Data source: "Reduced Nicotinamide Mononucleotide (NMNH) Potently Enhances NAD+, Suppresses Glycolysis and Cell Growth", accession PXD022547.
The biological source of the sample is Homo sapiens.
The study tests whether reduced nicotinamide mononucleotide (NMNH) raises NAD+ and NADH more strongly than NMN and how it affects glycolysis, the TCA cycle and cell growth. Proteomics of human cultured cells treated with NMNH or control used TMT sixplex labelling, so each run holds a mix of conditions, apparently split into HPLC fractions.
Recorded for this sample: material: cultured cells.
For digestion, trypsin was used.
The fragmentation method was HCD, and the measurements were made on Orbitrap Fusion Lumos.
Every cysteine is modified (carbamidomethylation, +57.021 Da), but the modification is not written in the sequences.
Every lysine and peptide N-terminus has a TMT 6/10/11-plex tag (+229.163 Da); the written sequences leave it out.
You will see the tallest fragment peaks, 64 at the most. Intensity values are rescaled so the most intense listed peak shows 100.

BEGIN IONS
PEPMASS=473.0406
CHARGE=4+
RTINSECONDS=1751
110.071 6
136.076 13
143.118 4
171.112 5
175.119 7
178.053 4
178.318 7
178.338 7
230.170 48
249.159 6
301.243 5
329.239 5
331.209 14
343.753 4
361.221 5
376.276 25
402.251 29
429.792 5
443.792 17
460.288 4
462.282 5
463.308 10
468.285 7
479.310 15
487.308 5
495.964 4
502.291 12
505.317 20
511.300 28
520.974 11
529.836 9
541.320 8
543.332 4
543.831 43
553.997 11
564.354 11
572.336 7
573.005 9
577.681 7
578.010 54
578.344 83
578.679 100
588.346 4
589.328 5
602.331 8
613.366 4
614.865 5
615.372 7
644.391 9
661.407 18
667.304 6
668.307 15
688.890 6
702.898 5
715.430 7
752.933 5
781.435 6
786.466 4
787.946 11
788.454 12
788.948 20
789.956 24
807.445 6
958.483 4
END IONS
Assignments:
230.170: cleaved tag
301.243: a1
329.239: b1
343.753: b2++
376.276: y1
402.251: y5++
443.792: b4++
462.282: b9+++
479.310: b5++
487.308: y2-H2O
502.291: y7++
505.317: y2
520.974: y10+++
543.831: b6++
602.331: y9++
614.865: b8++
615.372: b8++ 13C
644.391: y3-NH3
715.430: y4-NH3
786.466: y5-NH3
What it could be:
1. VKAEAEAAREK | 99%
Modified residues: only the fixed ones; Calculated mass: 1888.1350 Da; Precursor error: -0.9 ppm; Share of listed intensity explained: 32%; Cleavages seen: 8 of 10; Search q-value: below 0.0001; Protein match: Plectin (PLEC, Q15149); Taxon: Homo sapiens; Precursor neutral mass: 1888.133 Da; Stretches of unproven order: A3-E4